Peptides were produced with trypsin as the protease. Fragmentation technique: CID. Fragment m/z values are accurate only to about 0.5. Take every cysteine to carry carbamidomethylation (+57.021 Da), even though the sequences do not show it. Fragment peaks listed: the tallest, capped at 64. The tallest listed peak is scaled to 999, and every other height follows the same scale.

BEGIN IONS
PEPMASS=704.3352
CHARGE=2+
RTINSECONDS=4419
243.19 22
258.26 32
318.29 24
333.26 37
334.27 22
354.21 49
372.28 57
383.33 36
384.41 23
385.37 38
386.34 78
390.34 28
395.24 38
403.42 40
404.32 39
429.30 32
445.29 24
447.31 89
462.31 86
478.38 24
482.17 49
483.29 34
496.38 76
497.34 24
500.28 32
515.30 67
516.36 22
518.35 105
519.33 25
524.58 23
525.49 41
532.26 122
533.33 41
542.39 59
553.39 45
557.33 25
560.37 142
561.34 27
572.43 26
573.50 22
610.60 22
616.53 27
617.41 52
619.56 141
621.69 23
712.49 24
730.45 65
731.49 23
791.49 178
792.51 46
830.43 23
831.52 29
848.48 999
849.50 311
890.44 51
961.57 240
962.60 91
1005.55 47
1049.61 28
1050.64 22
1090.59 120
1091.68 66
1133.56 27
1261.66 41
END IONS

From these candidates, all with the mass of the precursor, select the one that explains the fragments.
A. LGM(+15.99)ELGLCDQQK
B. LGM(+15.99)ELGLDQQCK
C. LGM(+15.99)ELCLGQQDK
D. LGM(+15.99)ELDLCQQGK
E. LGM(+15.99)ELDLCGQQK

Best fit: A

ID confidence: 99%
Explained peaks:
y2-NH3 258.26
b3 318.29
y3-H2O 385.37
y3-NH3 386.34
y3 403.42
b4-H2O 429.30
b4 447.31
y4-H2O 500.28
y4 518.35
y4 M+1 519.33
a5 532.26
b5-H2O 542.39
b5 560.37
b5 M+1 561.34
b6 617.41
y10(2+) 619.56
b7-H2O 712.49
b7 730.45
b7 M+1 731.49
y6 791.49
y6 M+1 792.51
y7-H2O 830.43
y7-NH3 831.52
y7 848.48
y7 M+1 849.50
b8 890.44
y8 961.57
y8 M+1 962.60
b9 1005.55
y9 1090.59
y9 M+1 1091.68
b10 1133.56
b11 1261.66